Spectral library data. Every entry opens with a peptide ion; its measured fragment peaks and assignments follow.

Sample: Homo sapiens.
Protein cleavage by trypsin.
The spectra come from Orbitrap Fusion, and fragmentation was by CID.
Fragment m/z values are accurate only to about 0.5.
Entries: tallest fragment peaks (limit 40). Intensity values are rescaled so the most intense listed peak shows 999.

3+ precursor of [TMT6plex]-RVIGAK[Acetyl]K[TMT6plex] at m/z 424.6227
193.6 <27> b1^2
229.2 <22>
230.2 <119>
243.3 <18>
273.8 <106> y2^2
277.3 <36>
305.8 <30>
309.2 <43> y3^2
319.9 <19>
328.4 <30> b4^2
337.7 <27> y4^2
349.7 <22>
363.5 <26>
373.0 <19>
376.2 <291> y1
377.1 <47> y1+i
391.4 <115>
409.6 <22>
410.7 <33>
415.7 <22>
418.7 <18>
448.8 <51> b6^2
457.0 <19>
457.9 <275>
468.3 <85> b2-NH3
521.9 <76>
546.3 <116> y2
549.1 <49>
550.4 <46>
557.9 <999>
559.4 <406>
572.1 <22>
572.8 <20>
581.4 <52> b3-NH3
617.3 <32> y3
638.3 <70> b4-NH3
674.4 <63> y4
709.3 <41>
726.5 <92> b5
727.6 <17> b5+i
Assignment confidence: 99%

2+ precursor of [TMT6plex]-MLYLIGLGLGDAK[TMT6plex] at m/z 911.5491
447.2 <533> y2
474.3 <216> b2
619.3 <259> y4 or b3-H2O
637.3 <369> b3
750.3 <765> b4
789.5 <457> y6
847.0 <152>
854.8 <151>
863.6 <912> b5
869.0 <191>
870.1 <228>
876.7 <308>
878.8 <335>
879.9 <150>
883.2 <169>
883.9 <155>
884.9 <358>
886.5 <283>
890.0 <202>
890.7 <149>
891.6 <395>
892.3 <195>
893.1 <151>
893.9 <332>
895.3 <249>
896.7 <310>
897.8 <208>
898.5 <179>
902.5 <318>
920.5 <237> b6
954.6 <160>
959.6 <999> y8
960.7 <174> y8+i
1033.7 <410> b7
1072.6 <331> y9
1090.7 <185> b8
1185.6 <214> y10
1203.9 <201> b9
1349.0 <162> y11
1375.9 <460> b11
Assignment confidence: 99%

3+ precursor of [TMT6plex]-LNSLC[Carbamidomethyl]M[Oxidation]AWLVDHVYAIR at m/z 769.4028
376.6 <65>
522.2 <77>
611.2 <50>
621.6 <64> y5
636.3 <70>
657.4 <68> b4
720.5 <50>
725.6 <70>
726.6 <85>
736.6 <54>
737.3 <59>
738.3 <53>
740.0 <78>
742.5 <67>
744.6 <50>
745.2 <103> y12^2
746.8 <64>
747.5 <83>
748.2 <999>
749.3 <97>
750.3 <86>
751.6 <187>
752.9 <55>
753.7 <75>
754.6 <52>
756.2 <70>
756.9 <75>
757.7 <121>
758.8 <134> y6
811.2 <76>
817.8 <72>
846.1 <50>
870.8 <58>
873.4 <113> y7
891.3 <51>
892.8 <65>
971.3 <56>
972.6 <142> y8
1035.7 <131> b7
1085.7 <64> y9
Assignment confidence: 99%